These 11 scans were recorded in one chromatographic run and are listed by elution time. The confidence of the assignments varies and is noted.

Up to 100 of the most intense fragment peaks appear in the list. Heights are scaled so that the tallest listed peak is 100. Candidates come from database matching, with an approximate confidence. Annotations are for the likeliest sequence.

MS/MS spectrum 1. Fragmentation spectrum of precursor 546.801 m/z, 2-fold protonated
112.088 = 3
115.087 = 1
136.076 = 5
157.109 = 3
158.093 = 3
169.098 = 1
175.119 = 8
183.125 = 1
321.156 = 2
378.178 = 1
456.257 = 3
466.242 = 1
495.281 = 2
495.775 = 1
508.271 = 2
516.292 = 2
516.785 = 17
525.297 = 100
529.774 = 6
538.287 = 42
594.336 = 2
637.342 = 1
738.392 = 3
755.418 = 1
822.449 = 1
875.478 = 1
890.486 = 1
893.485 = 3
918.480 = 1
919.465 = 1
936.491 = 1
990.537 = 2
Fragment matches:
ion	m/z
y(1) +R	175.119
y(4) +AGY	466.242
y(5) +K[+43.0058]	637.342
y(8) +AVE	936.491
b(4)	456.257
b(7) +K[+43.0058]AG	755.418
b(8) +Y	918.480
y(1)-H2O	157.109
y(1)-NH3	158.093
y(2)-NH3	321.156
y(3)-NH3	378.178
y(8)-NH3	919.465
b(7)-NH3	738.392
a(8)	890.486
p-NH3 2+	538.287
imm R-NH3	112.088
imm Y	136.076
Call: RAVEK[+43.0058]AGYR (prob. 75%)

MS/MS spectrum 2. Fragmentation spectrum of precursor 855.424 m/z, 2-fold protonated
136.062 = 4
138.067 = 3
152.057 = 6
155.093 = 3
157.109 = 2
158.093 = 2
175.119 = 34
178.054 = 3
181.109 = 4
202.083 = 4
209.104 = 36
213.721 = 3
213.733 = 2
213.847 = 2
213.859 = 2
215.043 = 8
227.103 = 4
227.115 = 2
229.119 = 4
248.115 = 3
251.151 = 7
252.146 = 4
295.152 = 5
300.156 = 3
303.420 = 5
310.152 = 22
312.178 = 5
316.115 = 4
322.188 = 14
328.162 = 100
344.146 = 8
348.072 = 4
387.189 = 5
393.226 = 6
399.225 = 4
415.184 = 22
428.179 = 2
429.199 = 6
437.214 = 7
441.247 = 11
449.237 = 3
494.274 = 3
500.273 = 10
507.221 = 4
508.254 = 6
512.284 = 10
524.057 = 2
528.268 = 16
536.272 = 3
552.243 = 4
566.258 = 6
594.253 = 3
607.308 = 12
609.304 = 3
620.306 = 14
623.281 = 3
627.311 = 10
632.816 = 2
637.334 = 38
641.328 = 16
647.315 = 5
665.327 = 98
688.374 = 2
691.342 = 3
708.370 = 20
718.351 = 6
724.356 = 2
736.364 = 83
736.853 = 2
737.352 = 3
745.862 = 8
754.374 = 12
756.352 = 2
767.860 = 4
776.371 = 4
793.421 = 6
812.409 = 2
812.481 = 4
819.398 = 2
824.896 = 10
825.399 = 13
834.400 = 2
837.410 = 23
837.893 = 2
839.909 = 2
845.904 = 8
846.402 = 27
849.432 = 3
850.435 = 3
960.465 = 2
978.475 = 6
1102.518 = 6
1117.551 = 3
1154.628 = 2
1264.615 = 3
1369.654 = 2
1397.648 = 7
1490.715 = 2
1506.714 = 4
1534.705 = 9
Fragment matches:
ion	m/z
y(1) +R	175.119
y(2) +H	312.178
y(3) +H	449.237
y(4) +S	536.272
y(5) +A	607.308
y(7) +LE	849.432
y(8) +E	978.475
y(10) 2+ +FR	641.328
y(12) 2+ +PE	754.374
b(2) +SN	202.083
b(4) +PE	428.179
b(9)	1102.518
b(12) +ASH	1397.648
b(13) +H	1534.705
b(13) 2+	767.860
y(1)-H2O	157.109
y(1)-NH3	158.093
y(2)-NH3	295.152
y(8)-H2O	960.465
y(9)-NH3	1117.551
y(10)-NH3	1264.615
y(10)-NH3 2+	632.816
y(12)-NH3	1490.715
y(12)-NH3 2+	745.862
a(12)	1369.654
a(13)	1506.714
p-H2O 2+	845.904
p-NH3 2+	846.402
y(7) isotope	850.435
Call: SNPEFRELEASHHR with an M+1 precursor (prob. 90%)
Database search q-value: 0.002

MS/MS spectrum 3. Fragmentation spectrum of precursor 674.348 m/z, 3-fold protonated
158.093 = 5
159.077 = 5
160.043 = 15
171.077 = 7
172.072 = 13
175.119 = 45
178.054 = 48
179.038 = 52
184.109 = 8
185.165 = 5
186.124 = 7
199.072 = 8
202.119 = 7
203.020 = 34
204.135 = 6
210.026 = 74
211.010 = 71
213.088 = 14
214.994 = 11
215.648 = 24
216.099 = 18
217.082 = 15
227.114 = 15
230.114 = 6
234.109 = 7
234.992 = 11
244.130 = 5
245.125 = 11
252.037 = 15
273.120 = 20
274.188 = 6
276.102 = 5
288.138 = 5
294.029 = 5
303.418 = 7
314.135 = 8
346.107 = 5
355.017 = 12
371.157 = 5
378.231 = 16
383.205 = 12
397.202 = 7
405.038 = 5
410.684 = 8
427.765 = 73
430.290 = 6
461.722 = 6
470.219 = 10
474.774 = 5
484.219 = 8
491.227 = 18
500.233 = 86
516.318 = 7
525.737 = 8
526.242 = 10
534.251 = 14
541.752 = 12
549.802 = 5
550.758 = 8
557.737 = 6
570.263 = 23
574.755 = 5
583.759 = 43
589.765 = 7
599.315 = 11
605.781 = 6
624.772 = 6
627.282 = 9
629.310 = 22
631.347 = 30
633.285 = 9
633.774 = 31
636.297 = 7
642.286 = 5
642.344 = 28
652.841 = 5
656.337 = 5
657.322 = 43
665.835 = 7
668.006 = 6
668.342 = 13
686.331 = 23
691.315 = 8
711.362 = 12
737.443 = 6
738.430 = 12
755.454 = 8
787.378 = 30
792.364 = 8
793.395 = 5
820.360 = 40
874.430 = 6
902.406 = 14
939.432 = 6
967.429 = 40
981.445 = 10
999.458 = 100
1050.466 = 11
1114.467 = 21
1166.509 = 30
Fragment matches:
ion	m/z
y(1) +R	175.119
y(2) +V	274.188
y(3) +R	430.290
y(3) 2+	215.648
y(6) +PID	755.454
y(6) 2+	378.231
y(7) 2+ +V	427.765
y(9) 2+ +ED	549.802
y(12) 2+ +GHE	711.362
b(5)	599.315
b(6) +G	656.337
b(7) +H	793.395
b(7) 2+	397.202
b(8) 2+ +E	461.722
b(9) 2+ +E	526.242
b(10) +D	1166.509
b(10) 2+	583.759
y(1)-NH3	158.093
y(6)-H2O	737.443
y(6)-NH3	738.430
b(10)-H2O 2+	574.755
a(2)	185.165
p-H2O 3+	668.006
p-NH3 3+	668.342
Call: LVRDDGHEEDVPIDRVR with an M+1 precursor (prob. 99%)
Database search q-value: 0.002

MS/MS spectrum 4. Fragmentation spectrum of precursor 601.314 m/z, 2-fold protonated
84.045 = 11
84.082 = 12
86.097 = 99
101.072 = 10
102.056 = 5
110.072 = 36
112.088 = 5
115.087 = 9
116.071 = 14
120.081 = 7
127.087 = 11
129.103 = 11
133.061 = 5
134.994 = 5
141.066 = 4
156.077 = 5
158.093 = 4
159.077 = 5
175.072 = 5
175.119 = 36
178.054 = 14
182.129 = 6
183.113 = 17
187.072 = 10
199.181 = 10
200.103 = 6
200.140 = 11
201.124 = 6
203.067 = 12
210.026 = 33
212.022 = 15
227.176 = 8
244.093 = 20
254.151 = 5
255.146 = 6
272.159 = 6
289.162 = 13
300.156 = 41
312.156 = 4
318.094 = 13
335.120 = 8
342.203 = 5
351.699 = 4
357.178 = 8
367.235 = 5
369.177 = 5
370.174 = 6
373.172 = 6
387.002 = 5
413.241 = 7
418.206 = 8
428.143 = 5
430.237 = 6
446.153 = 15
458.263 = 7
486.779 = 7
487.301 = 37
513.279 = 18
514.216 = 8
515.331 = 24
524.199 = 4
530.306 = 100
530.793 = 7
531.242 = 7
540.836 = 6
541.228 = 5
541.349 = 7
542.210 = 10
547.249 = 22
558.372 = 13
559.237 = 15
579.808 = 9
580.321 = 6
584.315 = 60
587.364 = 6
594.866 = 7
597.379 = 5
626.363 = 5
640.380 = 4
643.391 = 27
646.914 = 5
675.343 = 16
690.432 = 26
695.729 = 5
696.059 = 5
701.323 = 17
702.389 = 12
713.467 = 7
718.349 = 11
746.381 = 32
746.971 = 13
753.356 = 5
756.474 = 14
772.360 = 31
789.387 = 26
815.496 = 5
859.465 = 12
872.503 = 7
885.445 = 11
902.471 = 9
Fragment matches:
ion	m/z
y(1) +R	175.119
y(2) +N	289.162
y(3) +E	418.206
y(4) +E	547.249
y(5) +K[+43.0058]	718.349
y(6) +A	789.387
y(7) +L	902.471
b(2) +AD	187.072
b(3) +L	300.156
b(4) +L	413.241
y(1)-NH3	158.093
y(5)-NH3	701.323
y(6)-NH3	772.360
y(7)-NH3	885.445
a(2)	159.077
a(3)	272.159
internal DLL	342.203
imm E-H2O	84.045
imm L/I	86.097
imm E	102.056
imm R-NH3	112.088
Call: ADLLAK[+43.0058]EENR (prob. 90%)
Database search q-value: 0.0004

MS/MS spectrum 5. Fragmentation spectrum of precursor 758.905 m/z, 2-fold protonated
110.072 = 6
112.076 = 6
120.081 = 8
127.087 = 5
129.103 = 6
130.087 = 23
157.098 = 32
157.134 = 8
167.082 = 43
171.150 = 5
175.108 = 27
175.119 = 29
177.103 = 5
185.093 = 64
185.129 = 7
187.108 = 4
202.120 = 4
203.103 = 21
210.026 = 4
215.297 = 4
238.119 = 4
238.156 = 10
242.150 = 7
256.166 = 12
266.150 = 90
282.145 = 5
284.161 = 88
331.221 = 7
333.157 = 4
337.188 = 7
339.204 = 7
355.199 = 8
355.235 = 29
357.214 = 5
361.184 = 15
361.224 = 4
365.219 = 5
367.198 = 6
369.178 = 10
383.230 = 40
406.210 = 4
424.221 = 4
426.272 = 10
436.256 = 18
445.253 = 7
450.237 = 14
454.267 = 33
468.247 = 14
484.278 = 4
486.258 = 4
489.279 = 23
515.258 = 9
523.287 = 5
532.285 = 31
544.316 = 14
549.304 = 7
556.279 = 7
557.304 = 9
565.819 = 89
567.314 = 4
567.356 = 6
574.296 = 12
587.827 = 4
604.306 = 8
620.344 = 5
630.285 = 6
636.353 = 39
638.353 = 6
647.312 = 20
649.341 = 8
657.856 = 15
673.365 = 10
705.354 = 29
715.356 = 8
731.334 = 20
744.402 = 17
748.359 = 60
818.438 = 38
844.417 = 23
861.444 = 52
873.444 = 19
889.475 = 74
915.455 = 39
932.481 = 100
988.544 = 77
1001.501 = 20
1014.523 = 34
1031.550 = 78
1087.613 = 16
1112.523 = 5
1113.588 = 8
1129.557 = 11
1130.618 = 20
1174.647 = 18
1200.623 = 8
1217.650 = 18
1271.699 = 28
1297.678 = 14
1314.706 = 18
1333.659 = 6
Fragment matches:
ion	m/z
y(1) +R	175.119
y(3) +GE	361.184
y(4) +K[+43.0058]	532.285
y(5) +D	647.312
y(6) +T	748.359
y(7) +I	861.444
y(8) +A	932.481
y(9) +V	1031.550
y(10) +V	1130.618
y(10) 2+	565.819
y(11) +S	1217.650
y(12) +P	1314.706
y(12) 2+	657.856
b(2) +TT	203.103
b(5) +PSV	486.258
y(4)-NH3	515.258
y(5)-NH3	630.285
y(6)-NH3	731.334
y(7)-NH3	844.417
y(8)-NH3	915.455
y(9)-NH3	1014.523
y(10)-NH3	1113.588
y(10)-NH3 2+	557.304
y(11)-NH3	1200.623
y(12)-NH3	1297.678
y(12)-NH3 2+	649.341
b(2)-H2O	185.093
b(3)-H2O	282.145
b(4)-H2O	369.178
b(5)-H2O	468.247
b(6)-H2O	567.314
b(7)-H2O	638.353
a(2)	175.108
internal AI-CO	157.134
internal AI	185.129
internal SV	187.108
internal PSV-H2O	266.150
internal PSV	284.161
internal SVVA	357.214
internal PSVV	383.230
internal PSVVA	454.267
Call: TTPSVVAITDK[+43.0058]GER (prob. 90%)
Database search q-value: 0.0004

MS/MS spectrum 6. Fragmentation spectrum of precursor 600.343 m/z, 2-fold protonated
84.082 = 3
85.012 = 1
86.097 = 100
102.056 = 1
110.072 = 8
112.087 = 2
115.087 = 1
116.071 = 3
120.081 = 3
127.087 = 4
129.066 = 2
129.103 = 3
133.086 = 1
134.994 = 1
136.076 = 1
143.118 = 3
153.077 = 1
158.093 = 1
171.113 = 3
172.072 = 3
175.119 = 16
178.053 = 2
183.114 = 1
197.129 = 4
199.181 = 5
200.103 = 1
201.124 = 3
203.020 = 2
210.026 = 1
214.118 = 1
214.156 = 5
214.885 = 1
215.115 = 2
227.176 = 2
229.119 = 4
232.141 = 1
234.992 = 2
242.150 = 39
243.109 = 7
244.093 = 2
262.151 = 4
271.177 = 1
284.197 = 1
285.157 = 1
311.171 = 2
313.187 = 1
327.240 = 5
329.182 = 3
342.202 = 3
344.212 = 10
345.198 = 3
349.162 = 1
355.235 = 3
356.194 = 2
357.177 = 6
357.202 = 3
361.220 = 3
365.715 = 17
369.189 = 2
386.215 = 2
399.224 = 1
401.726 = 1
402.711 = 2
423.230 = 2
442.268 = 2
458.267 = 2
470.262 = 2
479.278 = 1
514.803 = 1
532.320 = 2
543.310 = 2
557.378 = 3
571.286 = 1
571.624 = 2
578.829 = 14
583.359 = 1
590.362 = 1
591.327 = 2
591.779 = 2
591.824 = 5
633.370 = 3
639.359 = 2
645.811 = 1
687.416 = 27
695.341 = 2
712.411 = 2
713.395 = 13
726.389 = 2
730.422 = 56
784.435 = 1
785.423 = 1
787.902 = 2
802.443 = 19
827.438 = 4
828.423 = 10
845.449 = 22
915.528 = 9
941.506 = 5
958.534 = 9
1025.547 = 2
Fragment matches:
ion	m/z
y(1) +R	175.119
y(2) +S	262.151
y(3) +V	361.220
y(4) +K[+43.0058]	532.320
y(5) +T	633.370
y(6) +P	730.422
y(6) 2+	365.715
y(7) +D	845.449
y(7) 2+	423.230
y(8) +I	958.534
b(2) +AG	129.066
b(3) +I	242.150
b(4) +I	355.235
b(5) +D	470.262
y(1)-NH3	158.093
y(6)-H2O	712.411
y(6)-NH3	713.395
y(6)-NH3 2+	357.202
y(7)-H2O	827.438
y(7)-NH3	828.423
y(8)-NH3	941.506
a(3)	214.156
a(4)	327.240
a(5)	442.268
p-NH3 2+	591.824
internal GI-CO	143.118
internal GI	171.113
internal II-CO	199.181
internal ID-CO	201.124
internal II	227.176
internal ID	229.119
internal K[+43.0058]V	271.177
internal GII	284.197
internal IID	342.202
internal GIID	399.224
imm L/I	86.097
imm R-NH3	112.087
Call: AGIIDPTK[+43.0058]VSR (prob. 90%)
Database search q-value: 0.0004

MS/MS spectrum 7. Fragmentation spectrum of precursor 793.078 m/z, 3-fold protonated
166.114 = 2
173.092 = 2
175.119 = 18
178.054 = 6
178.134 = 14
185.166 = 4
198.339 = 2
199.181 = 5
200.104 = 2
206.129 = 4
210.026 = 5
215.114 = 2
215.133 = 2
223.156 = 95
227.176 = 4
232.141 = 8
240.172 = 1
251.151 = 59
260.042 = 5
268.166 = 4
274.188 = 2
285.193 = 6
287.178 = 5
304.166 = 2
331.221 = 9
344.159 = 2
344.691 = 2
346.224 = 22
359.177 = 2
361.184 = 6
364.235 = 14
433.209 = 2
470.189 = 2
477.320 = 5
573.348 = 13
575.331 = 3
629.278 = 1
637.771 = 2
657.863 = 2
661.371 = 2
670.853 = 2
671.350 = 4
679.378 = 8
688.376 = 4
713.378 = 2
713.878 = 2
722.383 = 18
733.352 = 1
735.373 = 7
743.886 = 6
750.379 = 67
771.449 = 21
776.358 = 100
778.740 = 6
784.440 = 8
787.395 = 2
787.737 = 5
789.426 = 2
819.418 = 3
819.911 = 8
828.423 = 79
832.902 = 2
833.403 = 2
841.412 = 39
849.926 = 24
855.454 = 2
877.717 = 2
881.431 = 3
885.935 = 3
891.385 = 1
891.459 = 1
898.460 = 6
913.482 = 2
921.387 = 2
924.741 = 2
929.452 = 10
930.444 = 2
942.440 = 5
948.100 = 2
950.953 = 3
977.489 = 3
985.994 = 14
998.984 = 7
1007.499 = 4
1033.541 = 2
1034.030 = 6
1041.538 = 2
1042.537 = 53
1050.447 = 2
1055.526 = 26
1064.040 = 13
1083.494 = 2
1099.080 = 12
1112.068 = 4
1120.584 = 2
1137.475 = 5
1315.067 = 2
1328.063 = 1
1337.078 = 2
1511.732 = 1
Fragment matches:
ion	m/z
y(1) +R	175.119
y(2) +R	331.221
y(2) 2+	166.114
y(4) +IE	573.348
y(4) 2+	287.178
y(5) +D	688.376
y(5) 2+	344.691
y(11) 2+	743.886
y(13) 2+ +PD	849.926
y(15) 2+ +SD	950.953
y(16) 2+ +L	1007.499
y(17) 2+ +I	1064.040
y(18) 2+ +I	1120.584
b(2) +HI	251.151
b(3) +I	364.235
b(4) +L	477.320
b(6) +SD	679.378
b(8) +PD	891.459
y(5)-NH3	671.350
y(7)-NH3	913.482
y(8)-NH3	1041.538
y(10)-NH3 2+	670.853
y(11)-NH3 2+	735.373
y(13)-NH3 2+	841.412
y(15)-NH3 2+	942.440
y(16)-NH3 2+	998.984
y(17)-NH3 2+	1055.526
y(18)-NH3 2+	1112.068
b(3)-H2O	346.224
b(6)-H2O	661.371
a(2)	223.156
p-NH3 3+	787.395
internal II-CO	199.181
internal II	227.176
internal PDEQ	470.189
p-NH3 3+ isotope	787.737
Call: HIILSDPDEQK[+43.0058]QLEDIERR (prob. 80%)

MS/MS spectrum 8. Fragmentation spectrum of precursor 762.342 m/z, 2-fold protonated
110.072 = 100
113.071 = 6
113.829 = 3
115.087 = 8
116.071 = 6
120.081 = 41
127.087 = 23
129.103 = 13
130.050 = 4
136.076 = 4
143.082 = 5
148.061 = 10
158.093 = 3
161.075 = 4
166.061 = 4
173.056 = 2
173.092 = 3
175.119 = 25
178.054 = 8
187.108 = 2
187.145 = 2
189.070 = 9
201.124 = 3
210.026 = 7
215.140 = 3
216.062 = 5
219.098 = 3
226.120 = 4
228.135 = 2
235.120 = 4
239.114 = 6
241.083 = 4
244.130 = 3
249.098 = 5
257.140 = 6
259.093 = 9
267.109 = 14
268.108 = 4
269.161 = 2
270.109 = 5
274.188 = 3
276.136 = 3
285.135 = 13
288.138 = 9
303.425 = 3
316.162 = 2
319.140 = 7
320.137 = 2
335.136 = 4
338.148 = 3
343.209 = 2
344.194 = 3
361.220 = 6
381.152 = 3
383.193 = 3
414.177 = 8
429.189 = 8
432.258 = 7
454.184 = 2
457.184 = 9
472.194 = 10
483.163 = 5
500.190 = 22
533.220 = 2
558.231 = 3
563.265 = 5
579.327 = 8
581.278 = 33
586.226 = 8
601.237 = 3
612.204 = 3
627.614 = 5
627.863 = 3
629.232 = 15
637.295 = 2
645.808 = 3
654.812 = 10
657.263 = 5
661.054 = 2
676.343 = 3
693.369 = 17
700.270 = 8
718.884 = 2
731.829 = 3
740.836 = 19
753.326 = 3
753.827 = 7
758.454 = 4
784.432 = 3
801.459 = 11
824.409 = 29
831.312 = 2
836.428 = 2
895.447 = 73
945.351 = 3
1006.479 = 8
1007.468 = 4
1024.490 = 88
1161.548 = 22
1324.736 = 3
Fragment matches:
ion	m/z
y(1) +R	175.119
y(2) +V	274.188
y(3) +S	361.220
y(4) +A	432.258
y(5) +F	579.327
y(6) +N	693.369
y(7) +M	824.409
y(8) +A	895.447
y(9) +E	1024.490
y(10) +H	1161.548
y(10) 2+	581.278
y(11) 2+ +F	654.812
b(2) +[+43.0058]-GD	216.062
b(4) +FH	500.190
b(5) +E	629.232
b(6) +A	700.270
b(7) +M	831.312
b(8) +N	945.351
y(1)-NH3	158.093
y(3)-H2O	343.209
y(3)-NH3	344.194
y(6)-NH3	676.343
y(9)-H2O	1006.479
y(9)-NH3	1007.468
y(11)-H2O 2+	645.808
a(3)	335.136
a(4)	472.194
a(5)	601.237
p-NH3 2+	753.827
internal SV	187.108
internal HE-CO	239.114
internal HE-H2O	249.098
internal FH-CO	257.140
internal HE	267.109
internal FH	285.135
internal HEA-H2O	320.137
internal HEA	338.148
internal FHE	414.177
imm H	110.072
imm F	120.081
Call: [+43.0058]-GDFHEAMNFASVR (prob. 85%)
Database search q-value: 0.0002

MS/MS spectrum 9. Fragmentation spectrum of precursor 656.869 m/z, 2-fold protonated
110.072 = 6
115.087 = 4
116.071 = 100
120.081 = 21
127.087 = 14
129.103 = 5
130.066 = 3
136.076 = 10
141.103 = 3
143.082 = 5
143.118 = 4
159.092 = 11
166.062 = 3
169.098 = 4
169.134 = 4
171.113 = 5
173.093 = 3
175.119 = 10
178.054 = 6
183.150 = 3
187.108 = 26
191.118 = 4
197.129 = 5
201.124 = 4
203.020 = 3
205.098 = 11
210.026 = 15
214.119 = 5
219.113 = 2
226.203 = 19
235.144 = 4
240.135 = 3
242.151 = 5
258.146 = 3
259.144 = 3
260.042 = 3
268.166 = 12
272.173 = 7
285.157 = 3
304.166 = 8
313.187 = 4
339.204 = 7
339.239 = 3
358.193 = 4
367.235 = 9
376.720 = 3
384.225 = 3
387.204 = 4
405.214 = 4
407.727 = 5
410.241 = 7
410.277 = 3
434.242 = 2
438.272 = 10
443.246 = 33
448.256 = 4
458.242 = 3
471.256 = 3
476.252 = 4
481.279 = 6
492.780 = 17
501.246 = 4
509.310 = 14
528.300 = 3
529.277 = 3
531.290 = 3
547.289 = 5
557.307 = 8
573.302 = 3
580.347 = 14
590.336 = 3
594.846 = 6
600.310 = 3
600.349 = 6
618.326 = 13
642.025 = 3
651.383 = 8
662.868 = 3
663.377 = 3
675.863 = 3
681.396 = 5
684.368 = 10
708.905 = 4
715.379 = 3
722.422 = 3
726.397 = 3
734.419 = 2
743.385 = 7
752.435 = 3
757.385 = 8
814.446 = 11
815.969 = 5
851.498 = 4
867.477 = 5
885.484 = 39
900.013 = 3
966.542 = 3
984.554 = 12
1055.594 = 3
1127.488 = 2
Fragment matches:
ion	m/z
y(1) +P	116.071
y(2) +A	187.108
y(3) +A	258.146
b(2) +FG	205.098
b(3) +V	304.166
b(4) +T	405.214
b(5) +A	476.252
b(6) +A	547.289
b(7) +A	618.326
b(8) +P	715.379
b(9) +V	814.446
b(10) +A	885.484
b(11) +V	984.554
b(12) +A	1055.594
y(2)-H2O	169.098
y(3)-H2O	240.135
b(4)-H2O	387.204
b(5)-H2O	458.242
b(6)-H2O	529.277
b(7)-H2O	600.310
b(10)-H2O	867.477
b(11)-H2O	966.542
a(5)	448.256
internal AAA	214.119
internal AVA	242.151
internal APV	268.166
internal AVAA	313.187
internal AAPV	339.204
internal PVAV	367.235
internal PVAVA	438.272
internal PVAVAA	509.310
imm F	120.081
Call: FGVTAAAPVAVAAAP (prob. 99%)
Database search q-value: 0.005

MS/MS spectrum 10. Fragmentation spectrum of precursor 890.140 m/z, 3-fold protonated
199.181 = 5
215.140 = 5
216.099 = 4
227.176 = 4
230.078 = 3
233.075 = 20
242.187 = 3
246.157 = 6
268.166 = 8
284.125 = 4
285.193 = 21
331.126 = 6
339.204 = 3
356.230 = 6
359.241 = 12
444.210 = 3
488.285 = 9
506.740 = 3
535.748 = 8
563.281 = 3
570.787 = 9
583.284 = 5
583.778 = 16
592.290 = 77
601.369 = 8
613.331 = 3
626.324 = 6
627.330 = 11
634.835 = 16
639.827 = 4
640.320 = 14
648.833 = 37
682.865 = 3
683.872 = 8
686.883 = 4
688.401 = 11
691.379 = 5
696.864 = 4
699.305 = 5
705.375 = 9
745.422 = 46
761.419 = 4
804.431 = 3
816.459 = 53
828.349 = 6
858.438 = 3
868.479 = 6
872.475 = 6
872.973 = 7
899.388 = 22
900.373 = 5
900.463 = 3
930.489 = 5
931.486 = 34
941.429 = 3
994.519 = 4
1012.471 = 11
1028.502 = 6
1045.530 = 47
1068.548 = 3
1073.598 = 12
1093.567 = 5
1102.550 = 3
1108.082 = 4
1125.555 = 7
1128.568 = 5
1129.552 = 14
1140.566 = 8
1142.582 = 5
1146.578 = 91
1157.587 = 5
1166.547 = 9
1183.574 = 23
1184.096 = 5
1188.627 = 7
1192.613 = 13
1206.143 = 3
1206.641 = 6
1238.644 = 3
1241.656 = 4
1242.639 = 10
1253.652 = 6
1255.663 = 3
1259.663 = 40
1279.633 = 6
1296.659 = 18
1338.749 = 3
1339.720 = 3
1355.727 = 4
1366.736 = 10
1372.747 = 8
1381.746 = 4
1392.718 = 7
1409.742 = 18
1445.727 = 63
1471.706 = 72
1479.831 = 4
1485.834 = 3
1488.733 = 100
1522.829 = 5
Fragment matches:
ion	m/z
y(2) +AR	246.157
y(3) +L	359.241
y(4) +E	488.285
y(5) +L	601.369
y(6) +S	688.401
y(7) +G	745.422
y(8) +A	816.459
y(9) +D	931.486
y(10) +N	1045.530
y(11) +T	1146.578
y(12) +I	1259.663
y(13) +L	1372.747
y(13) 2+	686.883
y(14) +L	1485.834
y(23) 2+	1192.613
b(2) +LK[+43.0058]	285.193
b(3) +A	356.230
b(8)	900.463
b(10) +PA	1068.548
b(11) +D	1183.574
b(11) 2+	592.290
b(12) +L	1296.659
b(12) 2+	648.833
b(13) +L	1409.742
b(13) 2+	705.375
b(14) +I	1522.829
y(10)-NH3	1028.502
y(11)-H2O	1128.568
y(11)-NH3	1129.552
y(12)-H2O	1241.656
y(12)-NH3	1242.639
y(13)-NH3	1355.727
y(23)-NH3 2+	1184.096
b(2)-NH3	268.166
b(3)-NH3	339.204
b(11)-NH3	1166.547
b(11)-H2O 2+	583.284
b(11)-NH3 2+	583.778
b(12)-NH3	1279.633
b(12)-H2O 2+	639.827
b(12)-NH3 2+	640.320
b(13)-NH3	1392.718
b(13)-NH3 2+	696.864
b(24)-H2O 2+	1238.644
a(13)	1381.746
internal LL-CO	199.181
internal IT	215.140
internal TN	216.099
internal LL	227.176
internal ND	230.078
internal PAD	284.125
internal TND	331.126
internal ITND	444.210
Call: LK[+43.0058]AEGDRSPADLLITNDAGSLELAR (prob. 80%); else [+43.0058]-LKAEGDRSPADLLITNDAGSLELAR (prob. 5%)
Same sequence; the site is what is uncertain.

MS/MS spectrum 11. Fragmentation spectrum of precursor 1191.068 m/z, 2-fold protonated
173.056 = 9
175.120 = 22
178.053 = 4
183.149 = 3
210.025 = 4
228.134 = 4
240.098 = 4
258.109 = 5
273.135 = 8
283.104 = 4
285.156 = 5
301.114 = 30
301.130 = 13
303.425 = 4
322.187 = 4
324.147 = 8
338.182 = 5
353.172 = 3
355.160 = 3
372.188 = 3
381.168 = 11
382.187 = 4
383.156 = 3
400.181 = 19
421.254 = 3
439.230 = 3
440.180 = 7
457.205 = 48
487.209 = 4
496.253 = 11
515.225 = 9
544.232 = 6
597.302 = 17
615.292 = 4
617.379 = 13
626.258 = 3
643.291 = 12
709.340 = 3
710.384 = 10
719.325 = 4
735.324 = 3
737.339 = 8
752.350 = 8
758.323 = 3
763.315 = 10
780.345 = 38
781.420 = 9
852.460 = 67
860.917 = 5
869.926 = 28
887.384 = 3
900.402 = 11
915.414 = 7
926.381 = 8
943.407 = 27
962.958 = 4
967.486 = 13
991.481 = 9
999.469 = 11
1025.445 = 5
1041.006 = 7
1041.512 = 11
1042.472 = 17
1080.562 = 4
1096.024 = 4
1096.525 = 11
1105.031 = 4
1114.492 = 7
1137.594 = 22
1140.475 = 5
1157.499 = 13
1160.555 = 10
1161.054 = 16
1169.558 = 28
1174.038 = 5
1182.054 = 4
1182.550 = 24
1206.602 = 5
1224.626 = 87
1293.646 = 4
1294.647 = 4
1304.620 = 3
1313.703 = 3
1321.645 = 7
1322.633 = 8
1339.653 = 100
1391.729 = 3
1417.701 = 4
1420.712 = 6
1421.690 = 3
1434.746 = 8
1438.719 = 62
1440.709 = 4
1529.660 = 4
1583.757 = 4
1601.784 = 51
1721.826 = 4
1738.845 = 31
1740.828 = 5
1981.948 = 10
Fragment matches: no ion series assigned
Call: not identified

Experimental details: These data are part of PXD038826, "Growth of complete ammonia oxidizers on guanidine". This sample is of Candidatus Nitrospira inopinata origin. The protein sample was treated with trypsin for digestion. Fragmentation: HCD; instrument: Q Exactive HF.